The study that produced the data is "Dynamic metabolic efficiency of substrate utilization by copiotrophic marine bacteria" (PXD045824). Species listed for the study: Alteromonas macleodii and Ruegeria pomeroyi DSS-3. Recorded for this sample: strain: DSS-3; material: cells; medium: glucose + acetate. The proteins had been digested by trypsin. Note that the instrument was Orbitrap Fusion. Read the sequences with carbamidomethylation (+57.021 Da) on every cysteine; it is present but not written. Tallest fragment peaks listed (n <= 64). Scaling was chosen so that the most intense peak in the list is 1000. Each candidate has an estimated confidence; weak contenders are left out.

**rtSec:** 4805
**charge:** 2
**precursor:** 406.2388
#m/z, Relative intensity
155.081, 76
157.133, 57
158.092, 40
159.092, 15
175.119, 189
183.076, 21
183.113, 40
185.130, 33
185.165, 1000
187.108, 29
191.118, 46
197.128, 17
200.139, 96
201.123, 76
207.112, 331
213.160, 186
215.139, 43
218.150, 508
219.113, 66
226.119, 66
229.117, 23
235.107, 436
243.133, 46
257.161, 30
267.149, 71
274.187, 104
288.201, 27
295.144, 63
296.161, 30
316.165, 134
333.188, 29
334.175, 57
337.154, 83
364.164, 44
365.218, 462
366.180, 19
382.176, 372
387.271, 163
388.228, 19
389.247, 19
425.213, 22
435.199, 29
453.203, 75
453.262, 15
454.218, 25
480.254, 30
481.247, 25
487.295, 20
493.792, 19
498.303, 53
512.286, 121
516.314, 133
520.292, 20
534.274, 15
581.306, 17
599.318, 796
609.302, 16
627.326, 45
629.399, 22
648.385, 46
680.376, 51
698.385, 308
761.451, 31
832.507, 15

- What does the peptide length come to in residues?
  Peptide length = 7 residues.

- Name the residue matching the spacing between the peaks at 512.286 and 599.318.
  A gap of 87.032 fits serine (S), residue mass 87.032.

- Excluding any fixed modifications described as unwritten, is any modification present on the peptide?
  No reportable modification.

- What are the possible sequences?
  IVSFFAK [0.99]

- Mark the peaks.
  a2 = 185.165; y5 = 599.318; y2 = 218.150; y3 = 365.218; int(SF) = 235.107; int(SFF) = 382.176; int(SF-CO) = 207.112; y6 = 698.385; b2 = 213.160; int(VSF-H2O) = 316.165; y4 = 512.286; y2-H2O = 200.139; y2-NH3 = 201.123; int(FF-CO) = 267.149; int(FA) = 219.113; int(FF) = 295.144; int(VSF) = 334.175; y6-H2O = 680.376; int(FA-CO) = 191.118; int(SFF-H2O) = 364.164; int(VS) = 187.108; int(VSFF) = 481.247; int(FFA) = 366.180; y5-H2O = 581.306

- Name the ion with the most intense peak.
  Peak m/z 185.165 -> a2: the first 2 residues (IV), charge 1+, minus CO.